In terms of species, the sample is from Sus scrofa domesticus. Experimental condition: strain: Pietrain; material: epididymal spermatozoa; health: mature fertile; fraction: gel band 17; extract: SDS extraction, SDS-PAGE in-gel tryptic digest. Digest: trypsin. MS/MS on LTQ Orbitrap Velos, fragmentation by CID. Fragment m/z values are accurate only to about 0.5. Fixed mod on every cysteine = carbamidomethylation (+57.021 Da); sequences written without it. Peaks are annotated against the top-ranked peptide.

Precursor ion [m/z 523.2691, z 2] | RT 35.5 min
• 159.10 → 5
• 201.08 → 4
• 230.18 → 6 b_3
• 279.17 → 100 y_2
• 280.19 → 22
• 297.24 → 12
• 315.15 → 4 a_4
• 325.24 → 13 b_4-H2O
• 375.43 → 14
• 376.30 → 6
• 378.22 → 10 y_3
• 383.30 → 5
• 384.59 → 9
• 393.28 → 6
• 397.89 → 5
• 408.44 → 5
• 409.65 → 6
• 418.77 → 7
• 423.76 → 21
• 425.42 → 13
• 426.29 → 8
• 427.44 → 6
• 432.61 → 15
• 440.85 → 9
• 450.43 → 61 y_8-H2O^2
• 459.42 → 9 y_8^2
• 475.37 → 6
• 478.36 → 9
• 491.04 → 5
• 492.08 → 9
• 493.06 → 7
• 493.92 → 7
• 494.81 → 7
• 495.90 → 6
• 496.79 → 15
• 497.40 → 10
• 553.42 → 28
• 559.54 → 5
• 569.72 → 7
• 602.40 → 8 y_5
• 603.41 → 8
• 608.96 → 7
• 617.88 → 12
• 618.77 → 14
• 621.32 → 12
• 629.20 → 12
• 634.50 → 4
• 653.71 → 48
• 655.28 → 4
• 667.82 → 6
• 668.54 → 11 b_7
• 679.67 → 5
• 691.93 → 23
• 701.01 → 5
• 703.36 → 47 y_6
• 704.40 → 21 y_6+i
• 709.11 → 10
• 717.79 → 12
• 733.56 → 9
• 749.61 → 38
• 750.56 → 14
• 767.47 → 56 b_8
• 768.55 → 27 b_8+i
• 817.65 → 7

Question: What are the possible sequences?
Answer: AGTITSHVPY
Posterior probability: 99%
Could also be: n/a

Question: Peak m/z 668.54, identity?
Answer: The ion at m/z 668.54 is b_7, corresponding to the first 7 residues (AGTITSH), charge 1+.